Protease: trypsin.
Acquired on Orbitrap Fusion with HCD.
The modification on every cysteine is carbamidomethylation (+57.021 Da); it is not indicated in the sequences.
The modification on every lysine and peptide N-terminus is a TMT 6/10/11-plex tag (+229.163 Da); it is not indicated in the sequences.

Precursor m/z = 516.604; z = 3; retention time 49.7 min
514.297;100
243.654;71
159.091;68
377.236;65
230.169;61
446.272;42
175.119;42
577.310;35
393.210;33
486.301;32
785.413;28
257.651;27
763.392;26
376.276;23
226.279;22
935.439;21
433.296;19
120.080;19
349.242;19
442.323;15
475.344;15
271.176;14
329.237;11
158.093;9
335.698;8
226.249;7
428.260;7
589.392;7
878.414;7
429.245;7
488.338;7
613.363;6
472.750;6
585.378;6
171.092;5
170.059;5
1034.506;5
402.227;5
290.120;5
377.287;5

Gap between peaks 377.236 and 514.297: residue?
Taking the difference yields 137.061, in agreement with histidine (H), residue mass 137.059.

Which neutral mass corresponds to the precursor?
Result 1546.790 Da; calc: (m/z − 1.00728) × 3.

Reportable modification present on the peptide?
No reportable modification.

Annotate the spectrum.
y1 +R (175.119), y4 +GTI (446.272), y5 +M (577.310), y6 +W (763.392), y7 +D (878.414), y8 +G (935.439), y9 +V (1034.506), b1 +F (377.236), b2 +H (514.297), b2 2+ (257.651), b3 +V (613.363), b4 2+ +G (335.698), b5 +D (785.413), b5 2+ (393.210), y1-NH3 (158.093), y2-NH3 (271.176), y4-H2O (428.260), y4-NH3 (429.245), a1 (349.242), a2 (486.301), imm F (120.080), imm W (159.091), tag ion (230.169)

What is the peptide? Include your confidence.
FHVGDWMGTIR
Conf.: 99%

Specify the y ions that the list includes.
y1, y4, y5, y6, y7, y8 and y9.